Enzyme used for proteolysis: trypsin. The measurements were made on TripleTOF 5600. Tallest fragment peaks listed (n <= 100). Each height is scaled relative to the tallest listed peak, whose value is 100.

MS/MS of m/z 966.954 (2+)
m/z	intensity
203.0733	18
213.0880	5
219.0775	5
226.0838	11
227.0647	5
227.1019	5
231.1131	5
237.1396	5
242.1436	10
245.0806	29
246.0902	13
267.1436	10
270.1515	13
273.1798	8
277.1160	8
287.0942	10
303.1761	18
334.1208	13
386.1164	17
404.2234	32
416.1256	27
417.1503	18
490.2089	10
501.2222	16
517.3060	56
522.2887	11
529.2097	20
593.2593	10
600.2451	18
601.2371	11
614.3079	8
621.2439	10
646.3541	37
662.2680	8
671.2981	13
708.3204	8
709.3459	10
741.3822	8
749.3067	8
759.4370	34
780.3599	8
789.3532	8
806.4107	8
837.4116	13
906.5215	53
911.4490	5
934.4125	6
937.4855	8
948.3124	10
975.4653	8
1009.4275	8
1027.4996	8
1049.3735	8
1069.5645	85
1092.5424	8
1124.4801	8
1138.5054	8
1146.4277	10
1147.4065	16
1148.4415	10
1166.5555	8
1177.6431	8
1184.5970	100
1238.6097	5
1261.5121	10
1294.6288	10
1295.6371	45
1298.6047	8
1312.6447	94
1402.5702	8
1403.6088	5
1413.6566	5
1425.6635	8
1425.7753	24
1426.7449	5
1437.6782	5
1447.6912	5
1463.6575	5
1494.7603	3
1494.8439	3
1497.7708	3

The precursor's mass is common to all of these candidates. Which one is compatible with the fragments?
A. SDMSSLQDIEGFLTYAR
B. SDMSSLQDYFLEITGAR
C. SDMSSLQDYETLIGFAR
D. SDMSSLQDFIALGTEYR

Option B. Tally of matched b and y ions: 5 for A, 11 for B, 6 for C and 6 for D.

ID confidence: confident
Peaks accounted for: 219.0775 (int. MS) | 303.1761 (y3) | 404.2234 (y4) | 517.3060 (y5) | 593.2593 (a6) | 621.2439 (b6) | 646.3541 (y6) | 749.3067 (b7) | 759.4370 (y7) | 906.5215 (y8) | 1069.5645 (y9) | 1184.5970 (y10) | 1294.6288 (y11-H2O) | 1295.6371 (y11-NH3) | 1312.6447 (y11) | 1494.7603 (y13-H2O)